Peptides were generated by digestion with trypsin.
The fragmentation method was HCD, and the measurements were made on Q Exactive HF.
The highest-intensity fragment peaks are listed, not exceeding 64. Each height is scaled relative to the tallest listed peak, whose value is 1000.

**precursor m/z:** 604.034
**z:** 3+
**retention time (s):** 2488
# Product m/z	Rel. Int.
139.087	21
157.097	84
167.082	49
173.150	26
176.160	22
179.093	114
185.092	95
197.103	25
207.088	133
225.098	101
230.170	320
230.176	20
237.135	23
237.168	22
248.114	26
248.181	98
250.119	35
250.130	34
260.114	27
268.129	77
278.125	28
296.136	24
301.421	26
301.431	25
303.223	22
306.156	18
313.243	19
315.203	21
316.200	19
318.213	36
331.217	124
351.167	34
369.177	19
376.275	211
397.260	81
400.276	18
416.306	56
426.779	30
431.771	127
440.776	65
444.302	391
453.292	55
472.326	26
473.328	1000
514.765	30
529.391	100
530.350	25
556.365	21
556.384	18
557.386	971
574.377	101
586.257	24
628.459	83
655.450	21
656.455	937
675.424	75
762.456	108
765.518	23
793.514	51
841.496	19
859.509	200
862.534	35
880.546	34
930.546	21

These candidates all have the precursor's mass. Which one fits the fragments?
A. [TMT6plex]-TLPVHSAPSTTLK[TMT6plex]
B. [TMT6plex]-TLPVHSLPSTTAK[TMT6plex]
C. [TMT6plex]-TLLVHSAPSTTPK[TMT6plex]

The answer is C.

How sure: 0.99
Labelled peaks:
  157.097 int. PS-CO
  167.082 int. PS-H2O
  185.092 int. PS
  197.103 int. HS-CO
  207.088 int. HS-H2O
  225.098 int. HS
  230.170 tag ion
  237.135 int. VH
  237.168 y2(2+)
  278.125 int. HSA-H2O
  296.136 int. HSA
  303.223 a1
  331.217 b1
  376.275 y1
  397.260 b5(2+)
  416.306 a2
  431.771 b6-H2O(2+)
  440.776 b6(2+)
  444.302 b2
  473.328 y2
  529.391 a3
  556.365 y3-H2O
  557.386 b3
  574.377 y3
  628.459 a4
  656.455 b4
  675.424 y4
  762.456 y5
  765.518 a5
  793.514 b5
  841.496 y6-H2O
  859.509 y6
  862.534 b6-H2O
  880.546 b6
  930.546 y7